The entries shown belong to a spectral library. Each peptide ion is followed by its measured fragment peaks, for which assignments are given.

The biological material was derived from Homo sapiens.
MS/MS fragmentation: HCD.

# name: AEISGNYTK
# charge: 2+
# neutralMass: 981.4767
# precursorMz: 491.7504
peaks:
669.325 ... 999 <y6>
782.410 ... 885 <y7>
201.089 ... 701 <b2>
173.094 ... 677 <a2>
582.296 ... 328 <y5>
155.083 ... 181
756.352 ... 148
248.163 ... 148 <y2>
201.125 ... 136 <IS internal>
411.227 ... 49 <y3>
651.320 ... 46 <y6-18>
259.106 ... 33 <SGN internal>
129.103 ... 32 <y1-18>
394.175 ... 32
147.114 ... 32 <y1>
525.275 ... 31 <y4>
634.284 ... 31
765.379 ... 28 <y7-17>
488.195 ... 26
312.159 ... 25
456.067 ... 25
295.965 ... 24
173.130 ... 23 <IS-28 internal>
197.131 ... 23
407.109 ... 22
325.118 ... 22
136.077 ... 19 <immonium Y>
130.087 ... 18 <y1-17>
224.115 ... 18
215.140 ... 18
211.070 ... 17
ID confidence: 0.99

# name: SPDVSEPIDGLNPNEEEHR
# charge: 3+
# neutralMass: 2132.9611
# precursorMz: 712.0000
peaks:
760.870 ... 999 <y13(2+) M+1>
910.410 ... 945 <y7>
760.369 ... 858 <y13(2+)>
399.191 ... 716 <b4>
300.122 ... 686 <b3>
868.408 ... 668 <y15(2+)>
455.709 ... 598 <y7(2+)>
569.786 ... 393
371.197 ... 341 <a4>
975.453 ... 311 <y17(2+)>
615.265 ... 298 <b6>
1024.449 ... 268 <y8>
825.392 ... 262
706.662 ... 262 <precursor-17(3+) M+1>
997.454 ... 256 <b10>
1138.566 ... 239
185.094 ... 234 <b2>
157.099 ... 229 <a2>
512.732 ... 229 <y8(2+)>
597.258 ... 223 <b6-18>
706.328 ... 171 <precursor-17(3+)>
917.949 ... 152 <y16(2+)>
859.895 ... 152 <y15-17(2+)>
597.785 ... 151 <y10(2+)>
570.269 ... 148 <y4>
683.325 ... 143
486.224 ... 142 <b5>
610.326 ... 136 <PIDGLN internal>
326.174 ... 132 <PID internal>
313.028 ... 131
213.089 ... 125 <PD internal>
1225.590 ... 124 <b12 M+1>
598.271 ... 120
699.310 ... 113 <y5>
312.182 ... 113 <y2>
824.890 ... 112 <y14(2+)>
1224.583 ... 110 <b12>
175.121 ... 109 <y1>
940.442 ... 108 <b9>
509.313 ... 89
762.475 ... 67
815.886 ... 64 <y14-18(2+)>
813.357 ... 63 <y6>
655.299 ... 62 <y11(2+)>
1309.595 ... 60 <y11>
700.322 ... 59
129.104 ... 59
187.110 ... 58 <VS internal>
1110.544 ... 56 <b11>
359.161 ... 55
396.718 ... 51
1957.655 ... 50
868.251 ... 50
682.991 ... 50 <y18(3+)>
781.393 ... 48
751.856 ... 47 <y13-17(2+)>
528.234 ... 46 <PDVSE internal>
486.019 ... 46
936.610 ... 46
606.811 ... 45
282.112 ... 44 <b3-18>
468.216 ... 43 <b5-18>
508.652 ... 42
413.165 ... 42
ID confidence: 0.98

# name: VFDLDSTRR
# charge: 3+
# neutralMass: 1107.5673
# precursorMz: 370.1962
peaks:
285.009 ... 999
355.069 ... 879
120.081 ... 358 <immonium F>
260.153 ... 287 <y4(2+)>
374.209 ... 218 <y6(2+)>
219.149 ... 177 <a2>
201.123 ... 168
268.978 ... 163
431.723 ... 160 <y7(2+)>
175.119 ... 149 <y1>
505.256 ... 120 <y8(2+)>
617.300 ... 93 <y5-17>
266.999 ... 87
502.273 ... 82 <y4-17>
229.118 ... 46
263.102 ... 45
299.061 ... 43
129.055 ... 42
217.097 ... 39
111.044 ... 37
574.295 ... 35
235.107 ... 34
183.113 ... 30
339.037 ... 29
591.310 ... 28
730.385 ... 28 <y6-17>
519.299 ... 27 <y4>
317.667 ... 26 <y5(2+)>
112.087 ... 25 <immonium R-17>
415.240 ... 23 <y3-17>
363.196 ... 19
706.337 ... 17
423.210 ... 17 <y7-17(2+)>
247.144 ... 16 <b2>
281.050 ... 16
616.316 ... 15 <y5-18>
345.189 ... 15 <STR internal>
459.267 ... 15
835.396 ... 15
158.093 ... 15 <y1-17>
599.292 ... 15
149.045 ... 14
853.403 ... 14
251.148 ... 13 <y4-18(2+)>
283.025 ... 13
634.328 ... 13 <y5>
573.299 ... 13
422.716 ... 12 <y7-18(2+)>
314.194 ... 12 <y2-17>
365.203 ... 12 <y6-18(2+)>
373.079 ... 12
303.021 ... 11
845.430 ... 10
ID confidence: 0.99

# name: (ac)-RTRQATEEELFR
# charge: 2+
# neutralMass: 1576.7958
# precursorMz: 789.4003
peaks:
780.394 ... 999 <precursor-18(2+)>
175.119 ... 844 <y1>
564.315 ... 702 <y4>
435.271 ... 694 <y3>
1143.532 ... 629 <b9>
693.353 ... 495 <y5>
923.453 ... 456 <y7>
994.491 ... 433 <y8>
724.871 ... 404
305.162 ... 364 <y2-17>
885.441 ... 317 <b7>
1256.609 ... 292 <b10>
1014.486 ... 291 <b8>
1122.546 ... 291 <y9>
215.138 ... 275 <EL-28 internal>
456.254 ... 266
120.081 ... 244 <immonium F>
1375.698 ... 243 <a11>
1403.669 ... 236 <b11>
322.186 ... 217 <y2>
190.097 ... 203
822.403 ... 201 <y6>
1105.518 ... 184 <y9-17>
197.103 ... 182
549.271 ... 175
1125.523 ... 171 <b9-18>
1115.537 ... 110 <a9>
996.472 ... 100 <b8-18>
1376.684 ... 93
1104.511 ... 92 <y9-18>
158.092 ... 91 <y1-17>
781.877 ... 88
197.128 ... 80
986.488 ... 79
762.465 ... 79
225.123 ... 79 <EL-18 internal>
418.244 ... 77 <y3-17>
438.247 ... 69
172.108 ... 68
1229.641 ... 67
1318.623 ... 67
421.223 ... 66
823.396 ... 65
900.534 ... 65
241.081 ... 63
655.354 ... 62 <b5>
772.387 ... 61
115.087 ... 59
215.705 ... 56
116.071 ... 54
409.137 ... 53
112.087 ... 51 <immonium R-17>
360.134 ... 46
243.134 ... 44 <EL internal>
388.641 ... 43
129.103 ... 43
157.109 ... 43 <y1-18>
255.913 ... 42
172.166 ... 36
128.138 ... 35
ID confidence: 0.90

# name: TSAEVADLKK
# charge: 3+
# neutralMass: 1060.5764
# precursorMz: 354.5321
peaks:
129.102 ... 999 <y1-18>
574.355 ... 693 <y5>
673.424 ... 688 <y6>
201.087 ... 658 <AE internal>
285.009 ... 606
161.092 ... 579 <a2>
173.092 ... 550 <AE-28 internal>
131.081 ... 543 <SA-28 internal>
388.291 ... 530 <y3>
503.318 ... 429 <y4>
159.076 ... 383 <SA internal>
275.208 ... 364 <y2>
242.186 ... 345 <LK internal>
143.081 ... 322
194.650 ... 317 <y3(2+)>
286.139 ... 285 <VAD internal>
392.732 ... 285 <y7-18(2+)>
189.087 ... 260 <b2>
147.113 ... 254 <y1>
116.071 ... 249
183.113 ... 244
171.076 ... 219 <b2-18>
155.081 ... 218
802.469 ... 202 <y7>
288.118 ... 197 <SAE internal>
242.114 ... 191 <b3-18>
201.123 ... 176 <EV-28 internal>
130.086 ... 164 <y1-17>
300.155 ... 151 <AEV internal>
371.228 ... 140
397.171 ... 129
257.198 ... 123 <y2-18>
268.979 ... 123
287.680 ... 111 <y5(2+)>
389.167 ... 95 <b4>
784.453 ... 93 <y7-18>
187.071 ... 85 <AD internal>
399.224 ... 80 <VADL internal>
337.215 ... 79 <y6(2+)>
141.066 ... 78 <SA-18 internal>
371.155 ... 74 <b4-18>
215.023 ... 73
270.108 ... 70 <SAE-18 internal>
229.118 ... 65 <EV internal>
369.176 ... 64
480.774 ... 62 <y9(2+)>
145.061 ... 58
351.167 ... 57
410.239 ... 56
556.350 ... 56 <y5-18>
197.092 ... 55
282.144 ... 54 <AEV-18 internal>
370.281 ... 54 <y3-18>
426.197 ... 53
260.196 ... 51
485.310 ... 49 <y4-18>
545.328 ... 48
327.130 ... 48
171.113 ... 47 <VA internal>
333.853 ... 47
198.087 ... 47
437.256 ... 46 <y8(2+)>
339.202 ... 45
401.734 ... 42 <y7(2+)>
ID confidence: 0.99

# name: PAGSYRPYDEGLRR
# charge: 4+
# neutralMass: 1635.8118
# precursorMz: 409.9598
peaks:
513.927 ... 999 <y13(3+)>
315.688 ... 506 <y5(2+)>
490.248 ... 446 <y12(3+)>
295.012 ... 245
251.167 ... 191 <y4(2+)>
910.405 ... 169
141.102 ... 142 <a2>
305.991 ... 127
503.259 ... 114 <y8(2+)>
839.367 ... 103
555.351 ... 100
175.119 ... 82 <y1>
536.326 ... 73
306.682 ... 70 <y5-18(2+)>
173.129 ... 69
436.266 ... 69
129.102 ... 62
871.524 ... 51
337.022 ... 49
726.352 ... 48 <y12-17(2+)>
169.097 ... 46 <b2>
508.256 ... 44
136.076 ... 40 <immonium Y>
304.187 ... 39
692.338 ... 37
131.082 ... 37
654.328 ... 36 <y10-17(2+)>
201.123 ... 33
504.233 ... 33 <b9(2+)>
278.179 ... 31
159.077 ... 27
404.571 ... 25
314.192 ... 25 <y2-17>
607.368 ... 25
572.793 ... 24 <y9-17(2+)>
507.925 ... 24
113.071 ... 23
697.844 ... 22 <y11-17(2+)>
484.300 ... 22 <y4-17>
458.297 ... 21
427.263 ... 20
494.244 ... 20
464.225 ... 19 <GSYR internal>
471.576 ... 19 <y11(3+) M+1>
303.145 ... 19
484.578 ... 19
502.251 ... 19
968.414 ... 18
614.351 ... 18
535.261 ... 18
656.815 ... 18
474.261 ... 18
476.241 ... 18
335.005 ... 17
351.881 ... 17
112.087 ... 17 <immonium R-17>
1039.442 ... 16
683.833 ... 16
471.243 ... 16 <y11(3+)>
120.081 ... 16
484.243 ... 15
147.113 ... 15
456.256 ... 14 <EGLR internal>
357.189 ... 14
ID confidence: 0.99